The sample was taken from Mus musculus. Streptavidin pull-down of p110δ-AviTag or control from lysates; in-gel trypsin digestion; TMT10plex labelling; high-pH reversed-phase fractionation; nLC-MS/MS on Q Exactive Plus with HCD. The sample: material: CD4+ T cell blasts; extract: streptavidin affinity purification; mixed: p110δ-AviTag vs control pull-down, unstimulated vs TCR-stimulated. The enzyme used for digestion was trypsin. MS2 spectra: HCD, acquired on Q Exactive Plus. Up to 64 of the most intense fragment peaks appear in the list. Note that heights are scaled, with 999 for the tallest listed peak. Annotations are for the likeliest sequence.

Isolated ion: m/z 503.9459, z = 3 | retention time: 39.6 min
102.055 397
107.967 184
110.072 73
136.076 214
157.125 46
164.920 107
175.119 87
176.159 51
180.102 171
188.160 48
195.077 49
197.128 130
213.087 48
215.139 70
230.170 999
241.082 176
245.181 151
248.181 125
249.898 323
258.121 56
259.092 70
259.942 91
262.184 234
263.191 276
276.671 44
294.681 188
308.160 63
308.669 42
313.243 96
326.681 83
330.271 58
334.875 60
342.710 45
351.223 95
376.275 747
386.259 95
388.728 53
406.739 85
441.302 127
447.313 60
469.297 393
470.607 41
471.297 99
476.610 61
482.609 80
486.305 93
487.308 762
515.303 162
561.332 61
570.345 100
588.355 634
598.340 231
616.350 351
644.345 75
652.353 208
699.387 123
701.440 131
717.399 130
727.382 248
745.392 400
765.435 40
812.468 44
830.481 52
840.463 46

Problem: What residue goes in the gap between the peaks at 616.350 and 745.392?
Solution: For a gap of 129.042, the match is glutamate (E), with residue mass 129.043.

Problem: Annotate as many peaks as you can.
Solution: 376.28: y_1 +K[+229.1629], 652.35: y_3 +M[+15.9949]E, 326.68: y_3++, 765.44: y_4 +L, 487.31: b_2 +EK[+229.1629], 616.35: b_3 +E, 745.39: b_4 +E, 294.68: y_3-CH4SO++, 701.44: y_4-CH4SO, 830.48: y_5-CH4SO, 469.30: b_2-H2O, 598.34: b_3-H2O, 727.38: b_4-H2O, 840.46: b_5-H2O, 102.06: a_1, 588.36: a_3, 717.40: a_4, 241.08: internal-EE-H2O, 259.09: internal-EE, 230.17: tag ion

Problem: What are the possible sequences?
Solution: EK[+229.1629]EELM[+15.9949]EK[+229.1629]
Chance of being right: 98%
Not ruled out: none

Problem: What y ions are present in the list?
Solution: y1, y3 and y4.

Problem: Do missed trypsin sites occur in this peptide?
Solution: 1 (after K2).

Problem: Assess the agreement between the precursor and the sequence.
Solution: Compared with the calculated m/z (503.9460), the error amounts to -0.2 ppm.

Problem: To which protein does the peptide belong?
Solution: Moesin (Msn, P26041), residues 343 to 350.